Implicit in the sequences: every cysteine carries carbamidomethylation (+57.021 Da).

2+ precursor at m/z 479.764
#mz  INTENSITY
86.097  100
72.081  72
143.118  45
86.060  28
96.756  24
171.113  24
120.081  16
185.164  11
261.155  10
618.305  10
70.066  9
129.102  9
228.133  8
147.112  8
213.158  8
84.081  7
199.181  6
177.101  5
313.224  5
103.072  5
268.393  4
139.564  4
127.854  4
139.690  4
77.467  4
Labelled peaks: 147.112 = y1, 261.155 = y2, 618.305 = y5, 171.113 = b2, 228.133 = b3, 129.102 = y1-H2O, 143.118 = a2, 72.081 = imm V, 84.081 = imm K-NH3, 86.097 = imm L/I
Shortlist:
#1 VAGLIDENK - very strong, 98%
Calculated monoisotopic mass: 957.5131 Da
Intensity explained: 68%
Backbone bonds with an ion: 5 of 8
Measured neutral mass: 957.513 Da
Order taken from the database: V1-A2, I5-E7

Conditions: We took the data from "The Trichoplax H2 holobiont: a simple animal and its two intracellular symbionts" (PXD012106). Organism: Trichoplax sp. H2. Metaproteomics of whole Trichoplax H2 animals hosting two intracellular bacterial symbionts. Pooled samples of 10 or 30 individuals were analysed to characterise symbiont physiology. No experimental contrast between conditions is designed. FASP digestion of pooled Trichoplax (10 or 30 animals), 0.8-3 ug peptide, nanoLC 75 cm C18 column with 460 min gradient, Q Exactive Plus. Protease for the digest: trypsin. Fragmentation mode: HCD.